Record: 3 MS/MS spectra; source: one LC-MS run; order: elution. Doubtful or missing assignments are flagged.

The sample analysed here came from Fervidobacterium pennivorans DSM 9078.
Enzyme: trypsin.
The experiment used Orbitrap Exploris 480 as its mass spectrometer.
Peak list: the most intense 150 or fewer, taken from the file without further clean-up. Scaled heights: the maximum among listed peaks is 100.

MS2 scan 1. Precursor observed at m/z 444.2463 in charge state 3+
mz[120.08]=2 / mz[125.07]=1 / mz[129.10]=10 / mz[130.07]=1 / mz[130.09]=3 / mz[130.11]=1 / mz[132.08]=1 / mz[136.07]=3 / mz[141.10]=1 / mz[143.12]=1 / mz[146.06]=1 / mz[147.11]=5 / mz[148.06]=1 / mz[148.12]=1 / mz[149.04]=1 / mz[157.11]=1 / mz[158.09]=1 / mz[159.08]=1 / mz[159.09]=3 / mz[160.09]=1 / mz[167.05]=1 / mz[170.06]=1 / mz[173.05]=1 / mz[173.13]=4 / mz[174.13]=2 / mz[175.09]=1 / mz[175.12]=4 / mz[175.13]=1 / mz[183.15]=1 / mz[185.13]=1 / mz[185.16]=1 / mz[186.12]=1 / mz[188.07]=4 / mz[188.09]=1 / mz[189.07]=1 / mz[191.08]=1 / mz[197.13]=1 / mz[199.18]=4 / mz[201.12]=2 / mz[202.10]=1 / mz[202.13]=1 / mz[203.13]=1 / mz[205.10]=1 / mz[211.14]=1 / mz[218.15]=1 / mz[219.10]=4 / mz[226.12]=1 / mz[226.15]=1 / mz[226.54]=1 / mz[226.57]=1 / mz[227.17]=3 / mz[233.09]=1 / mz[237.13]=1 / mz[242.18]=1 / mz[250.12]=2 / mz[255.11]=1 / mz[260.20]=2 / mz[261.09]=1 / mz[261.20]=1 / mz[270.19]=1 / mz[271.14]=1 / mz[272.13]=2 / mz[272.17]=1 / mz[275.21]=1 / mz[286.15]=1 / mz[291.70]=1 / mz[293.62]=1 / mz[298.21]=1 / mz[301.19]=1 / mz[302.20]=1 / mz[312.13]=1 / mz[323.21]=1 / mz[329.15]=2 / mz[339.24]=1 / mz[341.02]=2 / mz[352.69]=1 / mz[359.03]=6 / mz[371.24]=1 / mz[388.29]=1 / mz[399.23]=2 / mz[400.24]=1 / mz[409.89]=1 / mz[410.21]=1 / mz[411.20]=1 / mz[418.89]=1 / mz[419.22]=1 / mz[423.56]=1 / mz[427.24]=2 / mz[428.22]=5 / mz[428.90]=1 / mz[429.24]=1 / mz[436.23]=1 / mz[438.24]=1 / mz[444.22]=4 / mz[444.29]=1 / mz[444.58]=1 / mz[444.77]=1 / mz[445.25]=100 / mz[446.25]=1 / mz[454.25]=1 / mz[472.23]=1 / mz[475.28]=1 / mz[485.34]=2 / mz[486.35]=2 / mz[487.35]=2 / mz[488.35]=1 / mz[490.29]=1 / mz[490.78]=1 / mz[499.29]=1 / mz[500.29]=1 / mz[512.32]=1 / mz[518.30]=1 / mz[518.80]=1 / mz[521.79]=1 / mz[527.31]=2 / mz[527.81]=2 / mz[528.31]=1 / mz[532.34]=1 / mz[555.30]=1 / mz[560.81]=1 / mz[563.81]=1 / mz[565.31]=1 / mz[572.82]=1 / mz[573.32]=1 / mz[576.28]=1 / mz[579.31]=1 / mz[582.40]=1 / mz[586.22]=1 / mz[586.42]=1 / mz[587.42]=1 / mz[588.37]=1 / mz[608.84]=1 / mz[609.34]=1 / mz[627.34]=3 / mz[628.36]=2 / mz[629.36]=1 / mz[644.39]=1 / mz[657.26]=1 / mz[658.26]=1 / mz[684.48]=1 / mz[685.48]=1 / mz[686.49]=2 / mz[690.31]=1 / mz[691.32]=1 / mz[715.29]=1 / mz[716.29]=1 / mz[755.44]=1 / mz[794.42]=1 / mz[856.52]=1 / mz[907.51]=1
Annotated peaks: nothing assigned
Peptide call: not identified

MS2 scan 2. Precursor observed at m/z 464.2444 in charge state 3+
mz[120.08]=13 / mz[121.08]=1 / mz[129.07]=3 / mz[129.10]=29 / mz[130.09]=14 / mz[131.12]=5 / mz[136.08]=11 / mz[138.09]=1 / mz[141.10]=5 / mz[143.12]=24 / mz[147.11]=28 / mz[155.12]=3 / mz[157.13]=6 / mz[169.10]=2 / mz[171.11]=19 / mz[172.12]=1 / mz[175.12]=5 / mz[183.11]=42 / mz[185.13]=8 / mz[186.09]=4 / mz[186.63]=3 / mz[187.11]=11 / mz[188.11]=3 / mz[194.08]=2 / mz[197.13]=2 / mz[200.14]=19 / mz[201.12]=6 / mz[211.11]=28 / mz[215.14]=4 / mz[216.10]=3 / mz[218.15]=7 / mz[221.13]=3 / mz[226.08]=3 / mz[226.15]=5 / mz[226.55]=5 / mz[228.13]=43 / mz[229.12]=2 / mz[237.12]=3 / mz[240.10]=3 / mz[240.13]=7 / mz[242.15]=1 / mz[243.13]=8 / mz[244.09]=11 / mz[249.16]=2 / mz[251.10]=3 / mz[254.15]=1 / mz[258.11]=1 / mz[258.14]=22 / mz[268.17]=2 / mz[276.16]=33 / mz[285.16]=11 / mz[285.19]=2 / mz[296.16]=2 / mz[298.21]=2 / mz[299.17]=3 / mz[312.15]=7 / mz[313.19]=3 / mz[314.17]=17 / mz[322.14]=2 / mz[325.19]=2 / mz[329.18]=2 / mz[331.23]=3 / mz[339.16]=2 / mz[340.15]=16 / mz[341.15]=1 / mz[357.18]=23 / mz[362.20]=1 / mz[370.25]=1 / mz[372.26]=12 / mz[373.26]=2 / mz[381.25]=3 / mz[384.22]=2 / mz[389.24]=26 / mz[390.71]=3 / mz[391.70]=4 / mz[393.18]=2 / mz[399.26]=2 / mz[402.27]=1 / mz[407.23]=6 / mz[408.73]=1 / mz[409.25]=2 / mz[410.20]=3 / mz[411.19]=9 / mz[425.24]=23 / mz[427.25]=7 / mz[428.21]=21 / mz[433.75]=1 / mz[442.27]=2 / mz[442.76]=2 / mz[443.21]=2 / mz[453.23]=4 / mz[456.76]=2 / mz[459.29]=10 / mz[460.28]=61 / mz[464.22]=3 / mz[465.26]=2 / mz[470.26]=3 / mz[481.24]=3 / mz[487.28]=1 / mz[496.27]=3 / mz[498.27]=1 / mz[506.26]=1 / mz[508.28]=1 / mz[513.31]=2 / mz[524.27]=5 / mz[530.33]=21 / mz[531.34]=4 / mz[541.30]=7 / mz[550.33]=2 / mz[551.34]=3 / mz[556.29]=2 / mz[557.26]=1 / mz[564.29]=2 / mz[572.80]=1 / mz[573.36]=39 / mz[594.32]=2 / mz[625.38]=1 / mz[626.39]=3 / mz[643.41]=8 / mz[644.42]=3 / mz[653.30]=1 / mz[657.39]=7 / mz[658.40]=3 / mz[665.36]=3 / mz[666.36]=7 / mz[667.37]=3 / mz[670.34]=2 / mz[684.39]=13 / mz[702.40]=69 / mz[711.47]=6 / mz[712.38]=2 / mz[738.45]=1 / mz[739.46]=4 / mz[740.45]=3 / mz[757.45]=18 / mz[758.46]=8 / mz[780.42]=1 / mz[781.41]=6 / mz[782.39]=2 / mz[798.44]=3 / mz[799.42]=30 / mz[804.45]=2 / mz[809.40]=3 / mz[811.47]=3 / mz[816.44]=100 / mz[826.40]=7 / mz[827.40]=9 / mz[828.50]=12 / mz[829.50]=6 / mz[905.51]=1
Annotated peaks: 120.08: imm F, 121.08: imm F 13C, 129.10: y1-H2O, 130.09: y1-NH3, 147.11: y1, 186.63: y3(2+), 201.12: a2, 211.11: b2-H2O, 229.12: b2, 340.15: b3-H2O, 372.26: y3, 373.26: y3 13C, 470.26: y4-NH3, 487.28: y4, 508.28: y9-H2O(2+), 572.80: y10-H2O(2+), 657.39: y6, 658.40: y6 13C, 804.45: y7, 905.51: y8
Peptide call: EVEQTFGLDPKK (prob. 0.40)

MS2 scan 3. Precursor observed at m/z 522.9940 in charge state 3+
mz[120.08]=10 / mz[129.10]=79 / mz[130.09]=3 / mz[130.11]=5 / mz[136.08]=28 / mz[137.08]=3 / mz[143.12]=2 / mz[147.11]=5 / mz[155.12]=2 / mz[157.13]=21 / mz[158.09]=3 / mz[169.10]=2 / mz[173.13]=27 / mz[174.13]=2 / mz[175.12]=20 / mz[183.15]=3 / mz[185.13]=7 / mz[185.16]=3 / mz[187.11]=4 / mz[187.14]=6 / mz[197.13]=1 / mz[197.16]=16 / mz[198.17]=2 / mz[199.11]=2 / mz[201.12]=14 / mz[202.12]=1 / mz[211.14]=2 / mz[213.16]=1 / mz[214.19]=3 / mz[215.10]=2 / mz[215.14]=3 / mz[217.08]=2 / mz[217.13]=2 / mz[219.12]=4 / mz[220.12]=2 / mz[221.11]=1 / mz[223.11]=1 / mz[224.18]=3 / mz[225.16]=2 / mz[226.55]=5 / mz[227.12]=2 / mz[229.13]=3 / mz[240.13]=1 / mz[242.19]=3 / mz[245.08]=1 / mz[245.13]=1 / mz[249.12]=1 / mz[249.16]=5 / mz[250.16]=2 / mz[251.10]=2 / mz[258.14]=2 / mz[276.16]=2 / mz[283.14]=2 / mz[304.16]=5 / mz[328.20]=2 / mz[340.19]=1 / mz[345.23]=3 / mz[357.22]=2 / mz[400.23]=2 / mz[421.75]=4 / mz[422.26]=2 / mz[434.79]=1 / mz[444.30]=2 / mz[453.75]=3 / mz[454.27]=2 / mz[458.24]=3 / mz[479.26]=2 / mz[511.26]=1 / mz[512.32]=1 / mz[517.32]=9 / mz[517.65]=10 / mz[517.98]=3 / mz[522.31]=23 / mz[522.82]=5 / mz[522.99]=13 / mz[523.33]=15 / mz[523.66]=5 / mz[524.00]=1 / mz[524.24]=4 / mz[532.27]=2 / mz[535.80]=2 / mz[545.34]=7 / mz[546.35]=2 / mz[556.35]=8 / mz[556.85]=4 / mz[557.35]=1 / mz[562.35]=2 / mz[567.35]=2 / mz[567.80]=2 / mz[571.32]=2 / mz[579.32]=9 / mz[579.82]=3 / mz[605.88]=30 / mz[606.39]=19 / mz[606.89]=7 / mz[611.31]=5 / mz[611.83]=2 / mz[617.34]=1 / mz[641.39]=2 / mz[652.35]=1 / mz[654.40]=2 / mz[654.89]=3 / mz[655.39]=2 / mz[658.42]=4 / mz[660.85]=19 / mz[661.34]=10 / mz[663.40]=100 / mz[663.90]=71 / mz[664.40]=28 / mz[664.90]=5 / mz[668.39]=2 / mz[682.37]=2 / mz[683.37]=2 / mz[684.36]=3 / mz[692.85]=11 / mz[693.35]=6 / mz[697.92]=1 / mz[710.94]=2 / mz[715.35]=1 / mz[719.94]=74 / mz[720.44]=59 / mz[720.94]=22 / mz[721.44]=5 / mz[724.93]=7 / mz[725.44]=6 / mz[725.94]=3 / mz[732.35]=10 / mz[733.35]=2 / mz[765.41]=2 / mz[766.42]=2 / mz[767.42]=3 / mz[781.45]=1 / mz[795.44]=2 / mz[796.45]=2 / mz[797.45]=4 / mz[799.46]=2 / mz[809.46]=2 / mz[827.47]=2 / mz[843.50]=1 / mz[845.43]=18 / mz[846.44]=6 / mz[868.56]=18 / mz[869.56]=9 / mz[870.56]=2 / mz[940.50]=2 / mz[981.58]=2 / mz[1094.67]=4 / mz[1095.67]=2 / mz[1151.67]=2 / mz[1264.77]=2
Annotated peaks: nothing assigned
Peptide call: no confident match